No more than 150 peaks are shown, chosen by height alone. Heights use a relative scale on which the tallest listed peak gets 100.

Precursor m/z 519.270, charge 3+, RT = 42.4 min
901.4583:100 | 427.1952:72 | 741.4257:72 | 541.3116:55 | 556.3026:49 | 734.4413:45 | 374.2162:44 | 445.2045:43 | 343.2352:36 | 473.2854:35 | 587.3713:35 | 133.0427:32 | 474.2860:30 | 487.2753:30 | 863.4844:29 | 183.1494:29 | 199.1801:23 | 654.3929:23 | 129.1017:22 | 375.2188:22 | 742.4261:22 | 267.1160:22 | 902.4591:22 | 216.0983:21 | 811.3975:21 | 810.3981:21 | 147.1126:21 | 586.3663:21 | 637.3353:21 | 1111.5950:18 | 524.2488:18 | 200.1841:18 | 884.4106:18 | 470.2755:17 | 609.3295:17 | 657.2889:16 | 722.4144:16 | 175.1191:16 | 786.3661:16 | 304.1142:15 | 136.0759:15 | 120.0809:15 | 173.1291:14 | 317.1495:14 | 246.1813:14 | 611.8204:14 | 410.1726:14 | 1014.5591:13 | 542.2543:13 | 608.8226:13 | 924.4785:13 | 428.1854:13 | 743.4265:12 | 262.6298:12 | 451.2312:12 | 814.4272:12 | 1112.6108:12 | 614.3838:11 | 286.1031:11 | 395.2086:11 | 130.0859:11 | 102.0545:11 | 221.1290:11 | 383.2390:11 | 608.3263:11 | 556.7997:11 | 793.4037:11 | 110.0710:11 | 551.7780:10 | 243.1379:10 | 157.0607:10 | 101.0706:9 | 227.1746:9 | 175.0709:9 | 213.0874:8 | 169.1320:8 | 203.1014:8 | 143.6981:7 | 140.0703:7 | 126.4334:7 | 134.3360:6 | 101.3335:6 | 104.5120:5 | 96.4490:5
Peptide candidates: {"QTSQPLC[Carbamidomethyl]SLASHVK": "almost certain, 99%"}
Elemental formula: C65H110N20O22S | Intensity explained: 47% | Bonds covered: 11 of 13 | From protein: WD domain, G-beta repeat-containing protein (TGME49_239590, A0A125YMP2) | Protein's organism: Toxoplasma gondii | Neutral mass: 1554.788 Da
Labelled peaks: a1 101.0706 | imm(H) 110.0710 | y1-H2O 129.1017 | y1-NH3 130.0859 | imm(C(cam)) 133.0427 | y1 147.1126 | b2-NH3 213.0874 | internal SQ 216.0983 | y2 246.1813 | b3 317.1495 | y3 383.2390 | b4-H2O 427.1952 | b4-NH3 428.1854 | b4 445.2045 | y8^2 451.2312 | y4 470.2755 | b5-H2O 524.2488 | y5 541.3116 | b5 542.2543 | y10^2 556.3026 | y10^2 13C 556.7997 | y11-NH3^2 611.8204 | b6-H2O 637.3353 | y6 654.3929 | y7 741.4257 | y7 13C 742.4261 | y7 13C2 743.4265 | y8 901.4583 | y8 13C 902.4591 | y10 1111.5950
Likely also present: SSEFLVGAAR, charge 2, m/z 518.77; its peaks: b2 175.0709 | y1 175.1191 | b3 304.1142 | y4 374.2162 | y5 473.2854 | y6 586.3663

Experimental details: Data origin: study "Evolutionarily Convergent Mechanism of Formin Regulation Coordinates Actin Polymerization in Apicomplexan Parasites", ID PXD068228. The sample under study is from Toxoplasma gondii ME49. Sample details: strain: ME49; extract: in-gel tryptic digest. Proteolytic enzyme: trypsin. Measured on Orbitrap Eclipse.